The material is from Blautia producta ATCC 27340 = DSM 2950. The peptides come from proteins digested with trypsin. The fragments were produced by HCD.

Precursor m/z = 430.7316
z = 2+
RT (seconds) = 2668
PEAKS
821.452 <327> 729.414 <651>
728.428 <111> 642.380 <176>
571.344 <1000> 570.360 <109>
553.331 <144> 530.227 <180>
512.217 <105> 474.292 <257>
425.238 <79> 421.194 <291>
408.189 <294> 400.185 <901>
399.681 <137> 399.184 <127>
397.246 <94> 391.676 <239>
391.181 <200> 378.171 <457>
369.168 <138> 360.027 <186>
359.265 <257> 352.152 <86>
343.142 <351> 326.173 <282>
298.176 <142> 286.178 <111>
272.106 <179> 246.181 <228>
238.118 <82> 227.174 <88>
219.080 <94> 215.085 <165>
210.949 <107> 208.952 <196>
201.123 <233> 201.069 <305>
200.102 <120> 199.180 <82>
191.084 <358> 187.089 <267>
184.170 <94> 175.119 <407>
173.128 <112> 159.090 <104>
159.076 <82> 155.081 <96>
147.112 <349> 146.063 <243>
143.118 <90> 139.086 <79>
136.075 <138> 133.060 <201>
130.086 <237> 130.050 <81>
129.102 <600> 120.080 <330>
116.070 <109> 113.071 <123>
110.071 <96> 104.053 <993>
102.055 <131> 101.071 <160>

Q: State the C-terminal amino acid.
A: Lysine [K].

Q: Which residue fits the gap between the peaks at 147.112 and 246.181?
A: Here the gap is 99.069, a match for valine (V) with its residue mass of 99.068.

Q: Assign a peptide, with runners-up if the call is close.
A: MSAPN(+0.98)LVK, almost certain, 99%

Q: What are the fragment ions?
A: 571.34: y5 | 104.05: immonium M | 729.41: y7 | 129.10: y1-18 | 191.08: a2 | 147.11: y1 | 201.07: b2-18 | 326.17: int. PN(+0.98)L | 359.27: y3 | 474.29: y4 | 130.09: y1-17 | 246.18: y2 | 272.11: b3-18 | 642.38: y6 | 286.18: y5^2 | 219.08: b2 | 425.24: int. PN(+0.98)LV

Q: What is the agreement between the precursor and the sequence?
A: With a calculated m/z of 430.7309, the error comes to +1.5 ppm.

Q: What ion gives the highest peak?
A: Identity of m/z 571.344: y5 - the last 5 residues (PNLVK), charge 1+.